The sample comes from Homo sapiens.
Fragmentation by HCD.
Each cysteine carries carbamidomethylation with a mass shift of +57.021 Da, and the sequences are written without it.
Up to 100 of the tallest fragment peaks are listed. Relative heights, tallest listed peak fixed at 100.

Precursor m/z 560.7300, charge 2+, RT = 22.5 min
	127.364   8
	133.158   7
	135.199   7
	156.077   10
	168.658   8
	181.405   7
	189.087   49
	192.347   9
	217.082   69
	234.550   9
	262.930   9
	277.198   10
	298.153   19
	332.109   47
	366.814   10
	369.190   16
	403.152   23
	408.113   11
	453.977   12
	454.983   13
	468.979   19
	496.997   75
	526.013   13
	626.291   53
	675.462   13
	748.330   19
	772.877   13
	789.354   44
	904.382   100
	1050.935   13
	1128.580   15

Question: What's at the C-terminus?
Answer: Histidine (H)

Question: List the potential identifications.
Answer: {"SEDYEQAAAH": "secure"}

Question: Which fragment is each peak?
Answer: y(1) at 156.077, y(3) at 298.153, y(4) at 369.190, y(6) at 626.291, y(7) at 789.354, y(8) at 904.382, b(2) at 217.082, b(3) at 332.109, a(2) at 189.087

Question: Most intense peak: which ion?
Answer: The peak at m/z 904.382 comes from y(8), that is, the last 8 residues (DYEQAAAH), charge 1+.

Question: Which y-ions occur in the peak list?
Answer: y1, y3, y4, y6, y7 and y8.